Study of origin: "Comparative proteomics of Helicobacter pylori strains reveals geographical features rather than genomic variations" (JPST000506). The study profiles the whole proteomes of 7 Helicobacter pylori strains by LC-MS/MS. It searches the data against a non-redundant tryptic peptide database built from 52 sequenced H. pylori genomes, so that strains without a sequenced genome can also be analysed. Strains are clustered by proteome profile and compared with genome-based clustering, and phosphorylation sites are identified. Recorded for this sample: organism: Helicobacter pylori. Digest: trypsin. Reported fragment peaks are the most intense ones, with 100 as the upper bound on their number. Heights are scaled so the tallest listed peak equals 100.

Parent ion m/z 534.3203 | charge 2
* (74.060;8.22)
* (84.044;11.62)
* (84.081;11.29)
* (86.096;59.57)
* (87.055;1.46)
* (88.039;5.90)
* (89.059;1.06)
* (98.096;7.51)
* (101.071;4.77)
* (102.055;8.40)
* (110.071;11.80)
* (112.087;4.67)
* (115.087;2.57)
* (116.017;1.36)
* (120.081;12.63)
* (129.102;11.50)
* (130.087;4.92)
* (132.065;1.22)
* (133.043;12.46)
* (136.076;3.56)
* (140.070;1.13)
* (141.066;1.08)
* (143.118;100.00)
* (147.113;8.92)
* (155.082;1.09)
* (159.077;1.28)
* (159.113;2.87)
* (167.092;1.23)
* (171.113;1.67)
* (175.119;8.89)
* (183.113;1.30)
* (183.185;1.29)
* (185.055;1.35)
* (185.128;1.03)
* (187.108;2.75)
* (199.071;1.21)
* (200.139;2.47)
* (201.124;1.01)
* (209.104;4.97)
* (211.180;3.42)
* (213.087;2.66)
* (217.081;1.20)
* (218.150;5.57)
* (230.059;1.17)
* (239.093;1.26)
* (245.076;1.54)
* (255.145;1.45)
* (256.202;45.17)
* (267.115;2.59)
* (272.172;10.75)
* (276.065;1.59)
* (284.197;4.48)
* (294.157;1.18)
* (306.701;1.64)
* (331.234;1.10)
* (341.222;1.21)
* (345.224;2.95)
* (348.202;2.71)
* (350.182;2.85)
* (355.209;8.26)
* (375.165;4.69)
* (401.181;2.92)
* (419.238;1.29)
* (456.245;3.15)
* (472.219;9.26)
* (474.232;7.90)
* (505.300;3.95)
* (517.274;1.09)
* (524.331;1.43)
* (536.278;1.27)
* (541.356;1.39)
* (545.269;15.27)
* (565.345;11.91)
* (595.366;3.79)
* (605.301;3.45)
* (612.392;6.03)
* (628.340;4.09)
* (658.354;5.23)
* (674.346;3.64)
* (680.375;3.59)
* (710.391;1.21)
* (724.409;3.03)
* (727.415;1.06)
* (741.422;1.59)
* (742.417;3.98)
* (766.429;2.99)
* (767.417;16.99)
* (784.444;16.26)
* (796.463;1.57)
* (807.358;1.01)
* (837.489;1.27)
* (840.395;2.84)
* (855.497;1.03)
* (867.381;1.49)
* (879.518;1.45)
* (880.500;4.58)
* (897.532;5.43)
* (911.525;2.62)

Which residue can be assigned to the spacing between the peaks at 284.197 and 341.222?
The spacing of 57.025 matches glycine (G), whose residue mass is 57.021.

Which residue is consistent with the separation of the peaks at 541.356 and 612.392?
The distance between the peaks is 71.036, which fits the residue mass of alanine (A), 71.037.

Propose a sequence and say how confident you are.
[Carbamidomethyl]-LLGDALRPR
Confidence in the match: 85%

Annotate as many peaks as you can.
86.096 imm L/I, 88.039 imm D, 112.087 imm R-NH3, 143.118 a1, 171.113 b1, 175.119 y1, 185.128 internal-AL, 255.145 y2-NH3, 256.202 a2, 272.172 y2, 284.197 b2, 306.701 y5 2+, 341.222 b3, 355.209 y6-H2O 2+, 456.245 b4, 524.331 y4-NH3, 541.356 y4, 595.366 y5-NH3, 612.392 y5, 710.391 y6-NH3, 727.415 y6, 766.429 y7-H2O, 767.417 y7-NH3, 784.444 y7, 796.463 b7, 879.518 y8-H2O, 880.500 y8-NH3, 897.532 y8

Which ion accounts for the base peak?
The ion at m/z 143.118 is a1, corresponding to the first residue (L), charge 1+, minus CO.

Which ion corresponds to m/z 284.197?
The ion b2 accounts for m/z 284.197: the first 2 residues (LL), charge 1+.

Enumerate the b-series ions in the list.
b1, b2, b3, b4 and b7.

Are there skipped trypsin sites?
No.